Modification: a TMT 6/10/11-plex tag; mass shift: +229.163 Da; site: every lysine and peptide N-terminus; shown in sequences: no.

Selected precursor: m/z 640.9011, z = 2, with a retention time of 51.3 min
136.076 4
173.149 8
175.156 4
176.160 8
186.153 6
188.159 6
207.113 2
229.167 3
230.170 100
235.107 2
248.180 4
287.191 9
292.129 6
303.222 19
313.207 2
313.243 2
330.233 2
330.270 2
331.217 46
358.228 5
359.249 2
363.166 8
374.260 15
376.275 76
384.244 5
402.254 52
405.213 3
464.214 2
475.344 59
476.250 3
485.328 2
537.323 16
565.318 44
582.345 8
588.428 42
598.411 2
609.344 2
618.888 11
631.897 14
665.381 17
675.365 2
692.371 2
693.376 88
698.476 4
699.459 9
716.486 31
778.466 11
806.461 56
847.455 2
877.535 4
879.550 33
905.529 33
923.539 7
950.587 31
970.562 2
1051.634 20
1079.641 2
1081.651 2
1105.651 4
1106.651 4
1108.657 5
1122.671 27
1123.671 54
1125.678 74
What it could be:
1. TAYQIVK [almost certain, 99%]
PTMs: only the fixed ones | Molecular formula: C54[13C]8H103N11[15N]2O15 | Monoisotopic mass: 1279.7906 Da | Backbone bonds with an ion: 6 of 6 | From protein: Multiple inositol polyphosphate phosphatase 1 (Mipp1, Q9VV72) | Observed mass: 1279.788 Da
Identified fragments:
| m/z | ion |
|---|---|
| 376.275 | y1 |
| 475.344 | y2 |
| 588.428 | y3 |
| 716.486 | y4 |
| 879.550 | y5 |
| 950.587 | y6 |
| 331.217 | b1 |
| 402.254 | b2 |
| 565.318 | b3 |
| 693.376 | b4 |
| 806.461 | b5 |
| 905.529 | b6 |
| 359.249 | y1-NH3 |
| 698.476 | y4-H2O |
| 699.459 | y4-NH3 |
| 384.244 | b2-H2O |
| 675.365 | b4-H2O |
| 303.222 | a1 |
| 374.260 | a2 |
| 537.323 | a3 |
| 665.381 | a4 |
| 778.466 | a5 |
| 877.535 | a6 |
| 631.897 | parent-H2O^2 |
| 207.113 | internal-AY-CO |
| 235.107 | internal-AY |
| 292.129 | internal-YQ |
| 363.166 | internal-AYQ |
| 405.213 | internal-YQI |
| 476.250 | internal-AYQI |
| 136.076 | immonium Y |
| 230.170 | cleaved tag |

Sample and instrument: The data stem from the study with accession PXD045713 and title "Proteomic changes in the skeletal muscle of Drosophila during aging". The sample was prepared from Drosophila melanogaster. Recorded for this sample: run type: fraction series; strain: w1118; material: thorax (skeletal muscle), male; mixed conditions: age 1 week and 8 weeks; fraction: 1. The digest was prepared with trypsin. Acquisition: HCD on Orbitrap Fusion.